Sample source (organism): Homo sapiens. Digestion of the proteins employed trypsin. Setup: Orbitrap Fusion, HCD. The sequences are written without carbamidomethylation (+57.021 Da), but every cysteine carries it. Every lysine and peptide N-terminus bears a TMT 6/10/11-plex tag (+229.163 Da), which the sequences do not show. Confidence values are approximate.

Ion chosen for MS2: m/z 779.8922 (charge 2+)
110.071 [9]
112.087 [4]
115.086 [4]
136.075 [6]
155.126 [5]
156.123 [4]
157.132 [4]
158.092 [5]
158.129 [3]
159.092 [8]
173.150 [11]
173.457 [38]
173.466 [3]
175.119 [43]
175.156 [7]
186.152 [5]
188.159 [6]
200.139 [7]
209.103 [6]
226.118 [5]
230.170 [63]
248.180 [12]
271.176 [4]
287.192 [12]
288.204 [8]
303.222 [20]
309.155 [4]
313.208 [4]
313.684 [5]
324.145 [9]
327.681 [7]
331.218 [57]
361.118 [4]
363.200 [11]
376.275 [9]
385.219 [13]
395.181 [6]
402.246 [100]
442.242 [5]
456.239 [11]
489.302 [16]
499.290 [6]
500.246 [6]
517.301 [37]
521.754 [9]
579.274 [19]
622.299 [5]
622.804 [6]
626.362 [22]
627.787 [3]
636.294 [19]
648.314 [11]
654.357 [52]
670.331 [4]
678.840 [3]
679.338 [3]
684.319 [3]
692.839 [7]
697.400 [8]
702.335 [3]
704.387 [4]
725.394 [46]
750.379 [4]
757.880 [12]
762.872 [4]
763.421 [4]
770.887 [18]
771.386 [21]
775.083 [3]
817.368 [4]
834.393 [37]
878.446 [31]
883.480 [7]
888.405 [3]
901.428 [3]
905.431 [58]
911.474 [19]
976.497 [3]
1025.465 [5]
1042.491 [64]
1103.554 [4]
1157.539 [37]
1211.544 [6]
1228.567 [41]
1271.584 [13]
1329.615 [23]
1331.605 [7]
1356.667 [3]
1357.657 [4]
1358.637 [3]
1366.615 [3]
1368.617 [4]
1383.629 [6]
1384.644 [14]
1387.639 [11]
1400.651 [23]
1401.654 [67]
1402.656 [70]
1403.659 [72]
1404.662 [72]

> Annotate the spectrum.
175.119 (y1 +R) | 288.204 (y2 +I) | 402.246 (y3 +N) | 648.314 (y5 +MD) | 834.393 (y6 +W) | 905.431 (y7 +A) | 1042.491 (y8 +H) | 1228.567 (y9 +W) | 331.218 (b1 +T) | 517.301 (b2 +W) | 654.357 (b3 +H) | 725.394 (b4 +A) | 911.474 (b5 +W) | 456.239 (b5(2+)) | 1157.539 (b7 +MD) | 579.274 (b7(2+)) | 1271.584 (b8 +N) | 636.294 (b8(2+)) | 692.839 (b9(2+) +I) | 158.092 (y1-NH3) | 271.176 (y2-NH3) | 385.219 (y3-NH3) | 500.246 (y4-NH3) | 817.368 (y6-NH3) | 888.405 (y7-NH3) | 1025.465 (y8-NH3) | 1211.544 (y9-NH3) | 499.290 (b2-H2O) | 627.787 (b8-NH3(2+)) | 684.319 (b9-NH3(2+)) | 303.222 (a1) | 489.302 (a2) | 626.362 (a3) | 697.400 (a4) | 883.480 (a5) | 770.887 (precursor-H2O(2+)) | 771.386 (precursor-NH3(2+)) | 209.103 (internal-HA) | 324.145 (internal-WH) | 361.118 (internal-MDN) | 395.181 (internal-WHA) | 110.071 (H immonium) | 112.087 (R-NH3 immonium) | 159.092 (W immonium) | 230.170 (cleaved tag)

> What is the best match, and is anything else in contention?
* TWHAWMDNIR, probability 99%

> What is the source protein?
Valine--tRNA ligase (VARS1, P26640), residues 708 to 717.

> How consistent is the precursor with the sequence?
m/z (calc) = 779.8930; error = -1.0 ppm.

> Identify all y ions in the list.
y1, y2, y3, y5, y6, y7, y8 and y9.